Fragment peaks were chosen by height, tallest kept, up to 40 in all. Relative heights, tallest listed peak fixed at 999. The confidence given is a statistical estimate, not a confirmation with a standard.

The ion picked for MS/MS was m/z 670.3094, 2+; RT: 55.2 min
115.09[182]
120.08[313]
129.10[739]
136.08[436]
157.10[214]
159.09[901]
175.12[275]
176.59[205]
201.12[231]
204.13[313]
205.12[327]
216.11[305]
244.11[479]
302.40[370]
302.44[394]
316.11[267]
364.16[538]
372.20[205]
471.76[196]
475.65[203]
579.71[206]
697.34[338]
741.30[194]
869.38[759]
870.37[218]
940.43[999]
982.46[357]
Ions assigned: 204.13 y2 | 364.16 y3 | 697.34 y6 | 869.38 y8 | 940.43 y9 | 157.10 b2 | 129.10 a2 | 216.11 int. GW-CO | 244.11 int. GW | 136.08 imm. Y | 159.09 imm. W
Peptide matches:
1. GVGWAGDGYIC(cam)GK | 99%
Modified residues: carbamidomethylation on C11 | Molecular formula: C59H86N16O18S | Calculated monoisotopic mass: 1338.6027 Da | Precursor mass error: +1.2 ppm | Intensity explained: 59% | Organism: Homo sapiens | Cleavage: one end was not made by the enzyme | Stretches of unproven order: G1-V2, G3-W4, G6-D7, G8-I10, G12-K13

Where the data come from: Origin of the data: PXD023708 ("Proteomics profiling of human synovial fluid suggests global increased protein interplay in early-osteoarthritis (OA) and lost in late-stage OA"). Sample organism: Homo sapiens. The study profiles the synovial fluid proteome of patients with late-stage knee osteoarthritis (arthroplasty), early knee osteoarthritis (arthroscopy for degenerative meniscal tear) and deceased controls without knee osteoarthritis. It examines differential expression and protein co-expression across the groups. Samples were measured mainly by data-independent acquisition, with some data-dependent runs. Sample details: material: synovial fluid; clinical group: knee osteoarthritis. Proteolysis was carried out with trypsin. MS/MS on Q Exactive HF-X, fragmentation by HCD.